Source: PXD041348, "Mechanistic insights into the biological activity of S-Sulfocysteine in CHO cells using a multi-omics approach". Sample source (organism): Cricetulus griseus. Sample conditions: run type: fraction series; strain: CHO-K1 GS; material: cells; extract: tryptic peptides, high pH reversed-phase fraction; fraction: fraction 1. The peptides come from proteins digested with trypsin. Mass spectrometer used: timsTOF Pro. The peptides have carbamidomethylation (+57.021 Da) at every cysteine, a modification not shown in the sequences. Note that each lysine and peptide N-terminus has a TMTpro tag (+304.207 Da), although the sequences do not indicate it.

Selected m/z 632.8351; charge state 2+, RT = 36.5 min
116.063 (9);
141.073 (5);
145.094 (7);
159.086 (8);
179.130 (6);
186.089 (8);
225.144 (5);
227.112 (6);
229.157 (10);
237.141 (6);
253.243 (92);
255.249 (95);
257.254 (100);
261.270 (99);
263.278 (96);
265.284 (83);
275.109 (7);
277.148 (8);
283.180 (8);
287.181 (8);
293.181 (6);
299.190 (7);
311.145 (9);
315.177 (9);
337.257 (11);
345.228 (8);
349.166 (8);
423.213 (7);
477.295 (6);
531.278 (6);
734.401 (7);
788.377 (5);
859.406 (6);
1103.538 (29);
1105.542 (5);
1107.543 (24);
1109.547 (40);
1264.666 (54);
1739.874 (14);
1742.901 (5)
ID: TAQECPVR
Chance of being right: 90%
PTMs: only the fixed ones; Molecular formula: C46[13C]7H90N14[15N]2O17S; Monoisotopic mass: 1263.6566 Da; Mass error: -0.8 ppm; Explained intensity: 9%; Bonds covered: 3 of 7; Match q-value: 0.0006; Precursor neutral mass: 1263.656 Da; Stretches of unproven order: Q3-E4, C5-R8
Labelled peaks:
  477.295 b2
  531.278 y4
  734.401 b4
  788.377 y6
  859.406 y7
  1264.666 parent